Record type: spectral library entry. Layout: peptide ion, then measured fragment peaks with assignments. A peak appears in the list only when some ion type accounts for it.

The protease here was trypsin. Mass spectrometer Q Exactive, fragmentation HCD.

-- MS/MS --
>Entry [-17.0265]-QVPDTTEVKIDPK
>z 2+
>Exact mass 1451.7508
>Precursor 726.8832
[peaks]
129.1026 : 25 y(1)-18
130.0867 : 8 y(1)-17
147.1129 : 18 y(1)
183.1127 : 4 a(2)
185.0924 : 7 internal-PD-28
213.0873 : 13 internal-PD
217.0816 : 1 internal-DT
226.1551 : 16 y(2)-18
227.1392 : 2 y(2)-17
228.1703 : 2 internal-VK
231.0998 : 1 internal-TE
244.1658 : 100 y(2)
296.1248 : 4 internal-PDT-18
314.1347 : 10 internal-PDT
330.1644 : 1 internal-TEV
357.2141 : 6 internal-EVK
359.1904 : 2 y(3)
415.1861 : 1 internal-PDTT
431.2142 : 1 internal-TTEV
456.2809 : 6 internal-VKID
524.2358 : 3 b(5)
544.2238 : 6 internal-PDTTE
600.3742 : 3 y(5)
607.2741 : 4 b(6)-18
621.8359 : 2 y(11)^2
622.3360 : 2 y(11)^2+i
625.2844 : 2 b(6)
643.2935 : 5 internal-PDTTEV
699.4418 : 3 y(6)
736.3096 : 4 b(7)-18
754.3314 : 2 b(7)
828.4857 : 3 y(7)
929.5314 : 4 y(8)
981.4910 : 3 b(9)
1030.5787 : 3 y(9)
1076.5646 : 1 b(10)-18
1094.5791 : 2 b(10)
1145.6083 : 3 y(10)
1191.6028 : 1 b(11)-18
1192.6035 : 1 b(11)-18+i
1209.5992 : 18 b(11)
Conf.: 99%

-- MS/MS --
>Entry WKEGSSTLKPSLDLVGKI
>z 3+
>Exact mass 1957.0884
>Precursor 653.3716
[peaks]
159.0918 : 100 imm(W)
242.1864 : 10 y(2)-18
260.1975 : 27 y(2)
298.1544 : 66 b(2)-17
315.1811 : 16 b(2)
317.2185 : 44 y(3)
416.2874 : 12 y(4)
444.2256 : 17 b(3)
529.3706 : 13 y(5)
644.3972 : 9 y(6)
822.4680 : 8 y(16)^2
889.4418 : 10 b(8)
941.5674 : 64 y(9)
1017.5337 : 9 b(9)
1097.5634 : 7 b(10)-17
Conf.: 99%

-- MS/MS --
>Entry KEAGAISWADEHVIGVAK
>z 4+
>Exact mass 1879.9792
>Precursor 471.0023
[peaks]
129.1024 : 75 y(1)-18
130.0864 : 37 y(1)-17
147.1129 : 47 y(1)
159.0917 : 96 imm(W)
200.1030 : 6 internal-AGA
200.1395 : 14 y(2)-18
201.1234 : 23 y(2)-17
218.1501 : 47 y(2)
240.1344 : 17 b(2)-18
258.1451 : 39 b(2)
270.1814 : 10 internal-VIG
311.1711 : 14 b(3)-18
313.1872 : 6 internal-AGAI
329.1453 : 11 internal-EAGA
329.1821 : 21 b(3)
362.2290 : 16 y(7)^2
374.2400 : 37 y(4)
382.1358 : 13 internal-DEH
386.2039 : 11 b(4)
417.7455 : 12 y(8)-18^2
426.7502 : 11 y(8)^2
429.2453 : 14 a(5)
439.2307 : 14 b(5)-18
457.2405 : 100 b(5)
481.2026 : 7 internal-DEHV
484.2633 : 10 y(9)^2
487.3237 : 38 y(5)
519.7828 : 36 y(10)^2
542.3280 : 12 a(6)
570.3248 : 29 b(6)
586.3924 : 26 y(6)
604.3104 : 7 y(11)-17^2
612.8229 : 7 y(11)^2
656.3367 : 7 y(12)^2
657.3563 : 11 b(7)
723.4522 : 13 y(7)
852.4958 : 7 y(8)
967.5245 : 13 y(9)
1038.5566 : 20 y(10)
Conf.: 99%

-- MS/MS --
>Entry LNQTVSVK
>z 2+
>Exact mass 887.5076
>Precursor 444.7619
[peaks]
129.1027 : 100 y(1)-18
130.0869 : 39 y(1)-17
147.1133 : 51 y(1)
200.1404 : 12 a(2)
211.1084 : 26 b(2)-17
228.1355 : 18 b(2)
246.1825 : 12 y(2)
315.2040 : 8 y(3)-18
333.2144 : 51 y(3)
432.2822 : 21 y(4)
533.3311 : 42 y(5)
643.3757 : 12 y(6)-18
644.3671 : 17 y(6)-17
661.3875 : 32 y(6)
758.4122 : 11 y(7)-17
775.4318 : 44 y(7)
Conf.: 99%

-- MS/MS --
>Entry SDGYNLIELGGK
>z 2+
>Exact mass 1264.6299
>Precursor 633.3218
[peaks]
129.1024 : 69 y(1)-18
130.0866 : 33 y(1)-17
136.0760 : 100 imm(Y)
147.1131 : 43 y(1)
175.0712 : 21 a(2)
203.0664 : 40 b(2)
204.1348 : 17 y(2)
228.1341 : 11 internal-LGG
260.0876 : 33 b(3)
261.1562 : 65 y(3)
300.1555 : 9 internal-ELG
335.1359 : 11 internal-GYN
374.2401 : 62 y(4)
470.2621 : 11 internal-NLIE
485.2713 : 17 y(5)-18
503.2834 : 34 y(5)
520.1654 : 10 b(5)-17
616.3666 : 53 y(6)
729.4449 : 25 y(7)
843.4880 : 30 y(8)
1063.5753 : 16 y(10)
Conf.: 99%

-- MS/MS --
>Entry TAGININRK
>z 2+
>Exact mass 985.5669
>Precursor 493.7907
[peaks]
129.1024 : 55 y(1)-18
130.0864 : 24 y(1)-17
143.1179 : 49 internal-GI-28
145.0972 : 100 a(2)
147.1128 : 44 y(1)
171.1126 : 9 internal-GI
173.0923 : 54 b(2)
200.1390 : 8 internal-IN-28
212.1028 : 8 b(3)-18
228.1332 : 5 internal-IN
230.1135 : 55 b(3)
285.1555 : 10 internal-GIN
322.6953 : 8 y(5)^2
399.2374 : 5 y(7)-17^2
400.2306 : 7 y(3)-17
407.7475 : 10 y(7)^2
417.2573 : 26 y(3)
443.2682 : 12 y(8)^2
498.2781 : 4 internal-NINR
513.3131 : 3 y(4)-17
530.3406 : 26 y(4)
627.3571 : 25 y(5)-17
644.3837 : 84 y(5)
757.4666 : 14 y(6)
797.4601 : 13 y(7)-17
814.4897 : 66 y(7)
885.5297 : 8 y(8)
Conf.: 99%